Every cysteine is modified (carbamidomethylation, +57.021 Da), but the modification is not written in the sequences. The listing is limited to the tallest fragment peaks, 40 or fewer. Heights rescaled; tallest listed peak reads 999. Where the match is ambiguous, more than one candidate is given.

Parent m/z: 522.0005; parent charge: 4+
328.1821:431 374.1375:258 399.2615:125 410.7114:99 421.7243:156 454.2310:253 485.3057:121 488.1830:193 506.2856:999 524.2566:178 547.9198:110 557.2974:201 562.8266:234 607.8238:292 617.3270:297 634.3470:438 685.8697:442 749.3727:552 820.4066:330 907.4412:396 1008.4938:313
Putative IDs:
1. LVDVPEM[+15.9949]NYTSADQPHPR - 0.90
Chemical formula: C89H137N25O31S
Calculated mass: 2083.9633 Da
Error: +4.6 ppm
Share of listed intensity explained: 71%
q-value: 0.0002
Precursor neutral mass: 2083.973 Da
Order not shown by the fragments: L1-D3, V4-Y9, P15-R18
What each peak is:
| m/z | ion |
|---|---|
| 506.2856 | y4 |
| 749.3727 | y6 |
| 634.3470 | y5 |
| 328.1821 | b3 |
| 907.4412 | y8 |
| 820.4066 | y7 |
| 1008.4938 | y9 |
| 617.3270 | y5-17 |
| 374.1375 | internal PEM[+15.9949] |
| 454.2310 | y8(2+) |
| 488.1830 | internal PEM[+15.9949]N |
| 410.7114 | y7(2+) |

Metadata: The sample comes from Arabidopsis thaliana. The sample: strain: Col-0; time: 2.5 weeks growth; medium: soil, 16 hour photoperiod. Digestion enzyme: trypsin. Spectrometer: Q Exactive.